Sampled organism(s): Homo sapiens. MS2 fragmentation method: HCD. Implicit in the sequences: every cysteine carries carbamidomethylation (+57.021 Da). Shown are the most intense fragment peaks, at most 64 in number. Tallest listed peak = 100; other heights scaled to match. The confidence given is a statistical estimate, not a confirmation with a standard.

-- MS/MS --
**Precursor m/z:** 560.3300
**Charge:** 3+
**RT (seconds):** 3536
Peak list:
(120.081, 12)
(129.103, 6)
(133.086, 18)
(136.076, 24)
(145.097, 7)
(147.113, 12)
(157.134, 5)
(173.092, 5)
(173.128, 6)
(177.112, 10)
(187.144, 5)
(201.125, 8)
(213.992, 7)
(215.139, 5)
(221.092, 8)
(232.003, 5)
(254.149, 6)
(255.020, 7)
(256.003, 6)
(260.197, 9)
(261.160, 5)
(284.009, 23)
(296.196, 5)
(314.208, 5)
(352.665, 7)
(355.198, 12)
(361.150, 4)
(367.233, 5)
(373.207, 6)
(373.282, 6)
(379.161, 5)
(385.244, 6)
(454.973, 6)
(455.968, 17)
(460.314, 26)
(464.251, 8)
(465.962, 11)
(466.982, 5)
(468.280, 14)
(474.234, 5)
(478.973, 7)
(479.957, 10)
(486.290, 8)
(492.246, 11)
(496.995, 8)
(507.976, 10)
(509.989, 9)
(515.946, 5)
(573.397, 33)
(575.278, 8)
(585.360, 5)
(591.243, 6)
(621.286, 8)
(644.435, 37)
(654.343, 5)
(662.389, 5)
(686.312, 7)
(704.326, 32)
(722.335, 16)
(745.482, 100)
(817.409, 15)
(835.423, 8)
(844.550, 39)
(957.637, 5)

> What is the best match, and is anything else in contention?
  YGSAIETLVTAISLIK (confidence 90%)

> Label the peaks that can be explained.
129.103 y_1-H2O | 136.076 immonium Y | 145.097 TA-CO internal | 147.113 y_1 | 173.092 TA internal | 173.128 VT-CO internal | 187.144 y_3²⁺ | 201.125 VT internal | 215.139 TL internal | 221.092 b_2 | 260.197 y_2 | 314.208 y_6-NH3²⁺ | 361.150 b_4-H2O | 373.207 TAIS internal | 373.282 y_3 | 379.161 b_4 | 385.244 LVTA internal | 460.314 y_4 | 464.251 a_5 | 474.234 b_5-H2O | 492.246 b_5 | 573.397 y_5 | 585.360 y_11-H2O²⁺ | 621.286 b_6 | 644.435 y_6 | 704.326 b_7-H2O | 722.335 b_7 | 745.482 y_7 | 817.409 b_8-H2O | 835.423 b_8 | 844.550 y_8 | 957.637 y_9

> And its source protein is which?
Cleavage and polyadenylation specificity factor subunit 6 (CPSF6, Q16630), residues 441 to 456.

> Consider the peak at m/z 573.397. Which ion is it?
The signal at m/z 573.397 is annotated y_5: the last 5 residues (ISLIK), charge 1+.

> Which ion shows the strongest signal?
The signal at m/z 745.482 corresponds to y_7, namely the last 7 residues (TAISLIK), charge 1+.